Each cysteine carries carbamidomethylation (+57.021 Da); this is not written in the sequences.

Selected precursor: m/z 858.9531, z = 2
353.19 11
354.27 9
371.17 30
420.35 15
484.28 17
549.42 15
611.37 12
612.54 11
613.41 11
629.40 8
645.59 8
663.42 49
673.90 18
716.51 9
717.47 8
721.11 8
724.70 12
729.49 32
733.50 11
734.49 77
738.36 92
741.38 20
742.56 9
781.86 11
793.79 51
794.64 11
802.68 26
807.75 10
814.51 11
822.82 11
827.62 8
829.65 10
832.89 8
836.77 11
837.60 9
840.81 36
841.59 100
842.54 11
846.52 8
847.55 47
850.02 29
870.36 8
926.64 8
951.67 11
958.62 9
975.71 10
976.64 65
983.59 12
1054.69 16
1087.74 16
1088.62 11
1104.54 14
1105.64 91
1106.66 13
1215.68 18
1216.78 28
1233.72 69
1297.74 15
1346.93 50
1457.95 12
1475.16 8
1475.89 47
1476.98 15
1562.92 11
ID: LQELQEELANEK[Label:13C(6)15N(2)]EK[Label:13C(6)15N(2)]
Reliability: firm, 99%
Next best: none close
Mods: a heavy SILAC label on K12 and a heavy SILAC label on K14; Molecular formula: C60[13C]12H121N15[15N]4O28; Precursor mass error: +0.2 ppm; Share of listed intensity explained: 65%; Backbone bonds with an ion: 12 of 13; Source protein: Chaperone protein ClpB (clpB, Q99VB5); Location: 440-453; Species: Staphylococcus aureus; Precursor neutral mass: 1715.892 Da
Fragment ions: {"420.35": "y3", "549.42": "y4", "663.42": "y5", "734.49": "y6", "847.55": "y7", "976.64": "y8", "1105.64": "y9", "1233.72": "y10", "1346.93": "y11", "673.90": "y11^2", "1475.89": "y12", "738.36": "y12^2", "802.68": "y13^2", "371.17": "b3", "484.28": "b4", "741.38": "b6", "870.36": "b7", "983.59": "b8", "1054.69": "b9", "1297.74": "b11", "1562.92": "b13", "645.59": "y5-18", "716.51": "y6-18", "958.62": "y8-18", "1215.68": "y10-18", "729.49": "y12-18^2", "353.19": "b3-18", "850.02": "p-18^2", "742.56": "b6 iso1", "1106.66": "y9 iso1", "1476.98": "y12 iso1"}

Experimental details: Species sampled: Staphylococcus aureus subsp. aureus str. Newman. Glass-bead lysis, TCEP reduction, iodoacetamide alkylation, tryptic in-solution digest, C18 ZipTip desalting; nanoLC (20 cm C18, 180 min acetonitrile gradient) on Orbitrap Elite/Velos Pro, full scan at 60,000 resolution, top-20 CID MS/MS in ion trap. Enzyme used for proteolysis: trypsin. The fragmentation method was CID. Fragments were measured at unit resolution, so match them within 0.5 m/z.